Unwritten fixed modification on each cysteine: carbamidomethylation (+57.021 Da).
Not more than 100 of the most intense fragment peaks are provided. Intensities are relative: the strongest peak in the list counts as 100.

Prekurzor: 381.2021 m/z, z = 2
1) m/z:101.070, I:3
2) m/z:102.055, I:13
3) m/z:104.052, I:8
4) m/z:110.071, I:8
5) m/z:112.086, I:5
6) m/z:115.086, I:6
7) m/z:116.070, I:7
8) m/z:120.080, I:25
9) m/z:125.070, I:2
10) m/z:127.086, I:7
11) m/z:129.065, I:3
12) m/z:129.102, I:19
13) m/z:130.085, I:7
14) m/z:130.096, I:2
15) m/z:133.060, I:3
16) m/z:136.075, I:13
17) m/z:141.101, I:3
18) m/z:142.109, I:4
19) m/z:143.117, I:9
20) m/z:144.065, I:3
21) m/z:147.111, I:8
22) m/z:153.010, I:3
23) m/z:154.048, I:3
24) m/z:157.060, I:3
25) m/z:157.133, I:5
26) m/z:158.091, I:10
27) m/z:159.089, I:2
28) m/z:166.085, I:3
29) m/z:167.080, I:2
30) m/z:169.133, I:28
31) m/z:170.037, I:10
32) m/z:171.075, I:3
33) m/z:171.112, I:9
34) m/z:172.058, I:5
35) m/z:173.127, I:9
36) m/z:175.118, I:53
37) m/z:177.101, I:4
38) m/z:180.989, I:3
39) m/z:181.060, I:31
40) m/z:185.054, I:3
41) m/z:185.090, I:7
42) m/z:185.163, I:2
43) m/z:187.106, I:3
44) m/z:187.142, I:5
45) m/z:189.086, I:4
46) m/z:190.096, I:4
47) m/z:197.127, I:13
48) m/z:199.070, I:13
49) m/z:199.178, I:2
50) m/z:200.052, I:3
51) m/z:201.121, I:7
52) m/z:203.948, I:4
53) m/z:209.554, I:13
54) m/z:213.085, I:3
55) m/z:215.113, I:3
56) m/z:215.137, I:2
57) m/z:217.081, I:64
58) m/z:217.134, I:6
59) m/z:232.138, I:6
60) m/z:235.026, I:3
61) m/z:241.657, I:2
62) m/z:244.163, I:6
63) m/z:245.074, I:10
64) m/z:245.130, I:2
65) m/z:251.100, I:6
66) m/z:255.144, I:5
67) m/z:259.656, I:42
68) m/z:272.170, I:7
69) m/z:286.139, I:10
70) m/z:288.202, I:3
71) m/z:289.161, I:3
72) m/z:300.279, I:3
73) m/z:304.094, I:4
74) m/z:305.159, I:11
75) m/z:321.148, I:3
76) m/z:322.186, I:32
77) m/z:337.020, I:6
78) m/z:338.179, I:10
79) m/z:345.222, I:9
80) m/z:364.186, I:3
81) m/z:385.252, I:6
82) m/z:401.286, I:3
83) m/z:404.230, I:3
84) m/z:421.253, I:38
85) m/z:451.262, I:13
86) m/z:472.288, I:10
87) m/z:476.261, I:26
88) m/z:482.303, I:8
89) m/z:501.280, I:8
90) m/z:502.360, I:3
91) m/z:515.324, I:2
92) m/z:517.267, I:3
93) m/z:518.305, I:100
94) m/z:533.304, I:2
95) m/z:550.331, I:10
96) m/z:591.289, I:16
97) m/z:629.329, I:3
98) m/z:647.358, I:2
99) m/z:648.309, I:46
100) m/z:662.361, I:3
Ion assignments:
m/z 175.118: y1
m/z 232.138: y2
m/z 345.222: y3
m/z 476.261: y4
m/z 591.289: y5
m/z 648.309: y6
m/z 171.112: b2
m/z 286.139: b3
m/z 158.091: y1-NH3
m/z 215.113: y2-NH3
m/z 143.117: a2
m/z 304.094: GDM internal
m/z 104.052: Imm-M
m/z 112.086: Imm-R-NH3
Peptide: LGDMIGR
Confidence: 99%
PTMs: none; Theoretical neutral mass: 760.3902 Da; Mass error: -0.7 ppm; Explained intensity: 21%; Cleavages seen: 6 of 6; Neutral mass: 760.390 Da; Order not shown by the fragments: none

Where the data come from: Digestion: trypsin. Spectrometer: Q Exactive HF-X.